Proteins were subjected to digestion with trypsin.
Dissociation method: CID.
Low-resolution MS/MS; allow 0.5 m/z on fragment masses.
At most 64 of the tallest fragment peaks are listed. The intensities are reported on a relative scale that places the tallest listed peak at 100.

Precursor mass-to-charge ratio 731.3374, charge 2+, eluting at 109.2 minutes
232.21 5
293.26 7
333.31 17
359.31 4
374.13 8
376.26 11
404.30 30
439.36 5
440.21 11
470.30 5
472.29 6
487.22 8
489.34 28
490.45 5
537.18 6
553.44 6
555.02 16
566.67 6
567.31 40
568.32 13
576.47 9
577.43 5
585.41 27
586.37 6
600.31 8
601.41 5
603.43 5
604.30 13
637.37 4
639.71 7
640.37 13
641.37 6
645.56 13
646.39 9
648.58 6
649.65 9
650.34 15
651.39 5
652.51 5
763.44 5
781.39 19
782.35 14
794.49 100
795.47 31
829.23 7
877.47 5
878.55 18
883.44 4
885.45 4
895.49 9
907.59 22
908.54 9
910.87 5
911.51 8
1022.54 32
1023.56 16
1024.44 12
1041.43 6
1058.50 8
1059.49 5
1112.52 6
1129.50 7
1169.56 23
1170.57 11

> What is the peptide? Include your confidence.
YEM[Oxidation]DLLNYATGR
Confidence: 99%

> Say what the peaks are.
794.49 (y7) | 567.31 (y5) | 1022.54 (y9) | 795.47 (y7 isotope) | 404.30 (y4) | 585.41 (y10++) | 1169.56 (y10) | 907.59 (y8) | 781.39 (b6) | 333.31 (y3) | 1023.56 (y9 isotope) | 650.34 (b5-H2O) | 640.37 (a5) | 568.32 (y5 isotope) | 1170.57 (y10 isotope) | 440.21 (b3) | 576.47 (y10-H2O++) | 895.49 (b7) | 908.54 (y8 isotope) | 1058.50 (b8) | 1129.50 (b9) | 293.26 (b2) | 1041.43 (b8-NH3) | 537.18 (b4-H2O) | 1112.52 (b9-NH3) | 877.47 (b7-H2O) | 651.39 (b5-H2O isotope) | 763.44 (b6-H2O) | 1059.49 (b8 isotope) | 232.21 (y2)

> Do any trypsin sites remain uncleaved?
No missed sites.

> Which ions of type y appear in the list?
y2, y3, y4, y5, y7, y8, y9 and y10.

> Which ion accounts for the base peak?
At m/z 794.49 the ion is y7, which denotes the last 7 residues (LNYATGR), charge 1+.